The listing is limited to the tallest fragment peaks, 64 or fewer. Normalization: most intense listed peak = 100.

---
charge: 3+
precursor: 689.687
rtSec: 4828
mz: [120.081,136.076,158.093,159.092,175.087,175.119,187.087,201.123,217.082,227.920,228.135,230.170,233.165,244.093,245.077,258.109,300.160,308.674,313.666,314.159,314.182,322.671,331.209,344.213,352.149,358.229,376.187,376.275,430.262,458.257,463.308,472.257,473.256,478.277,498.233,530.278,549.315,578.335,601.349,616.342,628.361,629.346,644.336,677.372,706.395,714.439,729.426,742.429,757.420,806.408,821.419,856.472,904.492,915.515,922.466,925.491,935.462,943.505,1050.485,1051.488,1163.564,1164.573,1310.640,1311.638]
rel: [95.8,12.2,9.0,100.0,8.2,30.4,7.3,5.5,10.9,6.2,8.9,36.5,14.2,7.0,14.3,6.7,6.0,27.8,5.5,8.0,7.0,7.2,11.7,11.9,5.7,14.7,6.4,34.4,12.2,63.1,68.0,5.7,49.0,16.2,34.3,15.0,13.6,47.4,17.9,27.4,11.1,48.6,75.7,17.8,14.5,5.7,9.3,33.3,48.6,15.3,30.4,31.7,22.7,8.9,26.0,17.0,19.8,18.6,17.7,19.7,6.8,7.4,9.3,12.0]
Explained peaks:
y1: 175.119
y3: 331.209
y4: 478.277
y5: 549.315
y6: 677.372
y7: 806.408
y8: 935.462
y9: 1050.485
y10: 1163.564
y11: 1310.640
b1: 344.213
b2: 458.257
b3: 644.336
b4: 757.420
b5: 904.492
y1-NH3: 158.093
y3-NH3: 314.182
a2: 430.262
a3: 616.342
a4: 729.426
int DE-CO: 217.082
int DE: 245.077
int EQ: 258.109
int FID: 376.187
Imm-F: 120.081
Imm-W: 159.092
whole tag: 230.170
y9 M+1: 1051.488
y10 M+1: 1164.573
y11 M+1: 1311.638
Proposed peptide: (+229.16)-NNWIFIDEEQAFGVR
Assignment confidence: 0.99
Other candidates: none in contention
Modifications: a TMT 6/10/11-plex tag on the N-terminus
Elemental formula: C92[13C]4H140N23[15N]O27
Monoisotopic mass: 2066.0424 Da
Cleavages seen: 13 of 14
Taxon: Homo sapiens

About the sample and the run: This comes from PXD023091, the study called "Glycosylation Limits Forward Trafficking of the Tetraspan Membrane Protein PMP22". The sample was prepared from Homo sapiens. The sample: strain: HEK293; material: cell lysate; treatment: anti-myc co-immunoprecipitation (PMP22 bait); extract: anti-myc immunoprecipitate; method: TMT 6-plex, MudPIT LC-MS/MS. Peptides were generated by digestion with trypsin. The experiment used HCD for fragmentation.